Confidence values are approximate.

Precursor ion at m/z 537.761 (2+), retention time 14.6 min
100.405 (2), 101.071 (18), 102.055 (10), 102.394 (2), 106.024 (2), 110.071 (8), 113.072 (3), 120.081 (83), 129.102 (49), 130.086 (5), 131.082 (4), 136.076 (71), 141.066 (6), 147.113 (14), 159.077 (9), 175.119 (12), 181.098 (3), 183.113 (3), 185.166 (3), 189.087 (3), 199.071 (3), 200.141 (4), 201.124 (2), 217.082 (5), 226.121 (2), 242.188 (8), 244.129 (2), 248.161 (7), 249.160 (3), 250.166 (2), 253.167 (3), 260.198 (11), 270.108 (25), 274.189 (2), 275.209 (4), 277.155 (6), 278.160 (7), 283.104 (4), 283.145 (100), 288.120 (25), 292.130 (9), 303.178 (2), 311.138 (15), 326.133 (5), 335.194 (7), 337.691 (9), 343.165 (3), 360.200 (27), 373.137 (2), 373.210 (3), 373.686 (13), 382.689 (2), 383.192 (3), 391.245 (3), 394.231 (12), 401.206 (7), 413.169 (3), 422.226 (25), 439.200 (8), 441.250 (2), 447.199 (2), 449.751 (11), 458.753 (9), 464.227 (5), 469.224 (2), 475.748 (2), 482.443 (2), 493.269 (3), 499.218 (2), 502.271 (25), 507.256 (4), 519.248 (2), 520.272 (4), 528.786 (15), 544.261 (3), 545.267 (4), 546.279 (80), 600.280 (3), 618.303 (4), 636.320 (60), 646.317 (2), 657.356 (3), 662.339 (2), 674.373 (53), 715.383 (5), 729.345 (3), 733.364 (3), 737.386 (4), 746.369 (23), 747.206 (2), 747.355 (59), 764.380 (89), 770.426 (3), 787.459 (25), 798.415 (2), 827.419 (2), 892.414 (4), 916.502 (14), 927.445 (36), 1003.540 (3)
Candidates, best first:
- FYQVDSSTK	99%
PTMs: none
Formula: C48H71N11O17
Calculated monoisotopic mass: 1073.5029 Da
Taxon: Methanococcus maripaludis
Precursor neutral mass: 1073.507 Da
Matched peaks: 101.071 -> imm(Q), 120.081 -> imm(F), 129.102 -> y1-H2O, 130.086 -> y1-NH3, 136.076 -> imm(Y), 147.113 -> y1, 189.087 -> ST internal, 248.161 -> y2, 283.145 -> a2, 292.130 -> YQ internal, 311.138 -> b2, 335.194 -> y3, 373.686 -> y7-H2O++, 382.689 -> y7++, 422.226 -> y4, 439.200 -> b3, 464.227 -> y8++, 519.248 -> y5-H2O, 618.303 -> y6-H2O, 636.320 -> y6, 746.369 -> y7-H2O, 747.355 -> y7-NH3, 764.380 -> y7, 927.445 -> y8
Probably co-isolated: ASELKWGQR, charge 2, m/z 537.79; its peaks: 159.077 -> b2, 175.119 -> y1, 288.120 -> b3, 303.178 -> y2, 360.200 -> y3, 401.206 -> b4, 546.279 -> y4, 674.373 -> y5, 715.383 -> b6, 787.459 -> y6, 916.502 -> y7, 1003.540 -> y8

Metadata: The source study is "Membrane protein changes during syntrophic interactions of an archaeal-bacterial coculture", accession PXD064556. Organisms in this study: Nitratidesulfovibrio vulgaris str. Hildenborough and Methanococcus maripaludis S2. Experimental condition: treatment: monoculture; material: whole cells; medium: CCMA medium, anaerobic, 37 °C; time: stationary phase. Cleavage enzyme: trypsin. MS instrument: Orbitrap Exploris 480 | fragmentation: HCD.